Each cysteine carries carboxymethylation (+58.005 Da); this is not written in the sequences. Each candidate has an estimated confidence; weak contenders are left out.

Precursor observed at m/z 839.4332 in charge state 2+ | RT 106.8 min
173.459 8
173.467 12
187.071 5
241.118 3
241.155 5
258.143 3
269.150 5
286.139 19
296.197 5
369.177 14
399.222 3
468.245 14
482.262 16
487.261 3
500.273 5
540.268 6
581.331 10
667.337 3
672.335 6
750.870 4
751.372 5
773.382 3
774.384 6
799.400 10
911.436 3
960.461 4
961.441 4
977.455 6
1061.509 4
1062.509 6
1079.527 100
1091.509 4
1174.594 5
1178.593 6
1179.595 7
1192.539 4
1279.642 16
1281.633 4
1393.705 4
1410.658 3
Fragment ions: y7 911.44 | y9 1079.53 | y9^2+ 540.27 | y10 1178.59 | y11 1279.64 | b2 187.07 | b3 286.14 | b4 399.22 | b5 500.27 | y9-H2O 1061.51 | y9-NH3 1062.51 | b5-H2O 482.26 | b6-H2O 581.33 | a3 258.14 | y10 M+1 1179.60
Peptide: DAVITVPAFFNQAER
Conf.: 90%
Alternative assignments: none in contention
PTMs: none | Formula: C76H116N20O23 | Share of listed intensity explained: 59% | Bonds covered: 6 of 14 | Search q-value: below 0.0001

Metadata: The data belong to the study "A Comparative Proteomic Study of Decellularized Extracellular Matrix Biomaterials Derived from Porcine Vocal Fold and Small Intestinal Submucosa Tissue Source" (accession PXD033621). Taxonomy: Sus scrofa. Recorded for this sample: material: vocal fold; treatment: decellularized. Protease for the digest: trypsin. The peptides were measured on Orbitrap Fusion.